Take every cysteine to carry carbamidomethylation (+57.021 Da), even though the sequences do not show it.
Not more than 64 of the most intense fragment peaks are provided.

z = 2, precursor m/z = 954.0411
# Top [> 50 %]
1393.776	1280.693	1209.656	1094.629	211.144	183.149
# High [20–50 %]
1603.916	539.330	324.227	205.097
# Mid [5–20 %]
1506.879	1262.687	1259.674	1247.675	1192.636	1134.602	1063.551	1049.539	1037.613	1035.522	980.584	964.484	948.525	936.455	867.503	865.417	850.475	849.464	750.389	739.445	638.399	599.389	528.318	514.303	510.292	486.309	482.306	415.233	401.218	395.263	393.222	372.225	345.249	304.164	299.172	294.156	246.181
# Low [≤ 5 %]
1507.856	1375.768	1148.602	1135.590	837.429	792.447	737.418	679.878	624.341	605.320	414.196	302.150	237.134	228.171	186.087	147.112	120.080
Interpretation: FGVPIIADGGIQTVGHVVK (confidence 99%)
PTMs: none
Chemical formula: C88H143N23O24
Share of listed intensity explained: 81%
Bonds covered: 17 of 18
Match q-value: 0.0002
Order taken from the database: F1-G2
Interpreted peaks: y1 (147.11), y2 (246.18), y3 (345.25), y4 (482.31), y5 (539.33), y6 (638.40), y7 (739.45), y8 (867.50), y9 (980.58), y10 (1037.61), y11 (1094.63), y12 (1209.66), y13 (1280.69), y14 (1393.78), y16 (1603.92), b2 (205.10), b3 (304.16), b4 (401.22), b5 (514.30), y2-H2O (228.17), y8-NH3 (850.48), y12-NH3 (1192.64), y13-H2O (1262.69), y14-H2O (1375.77), a5 (486.31), internal-PI-CO (183.15), internal-PI (211.14), internal-HV (237.13), internal-VGH (294.16), internal-GIQ (299.17), internal-PII (324.23), internal-VGHV (393.22), internal-PIIA (395.26), internal-PIIAD (510.29), F immonium (120.08)

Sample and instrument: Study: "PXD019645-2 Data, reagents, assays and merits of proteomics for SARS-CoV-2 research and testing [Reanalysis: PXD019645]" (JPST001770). The protein sample was treated with trypsin for digestion. The instrument was Orbitrap Fusion Lumos.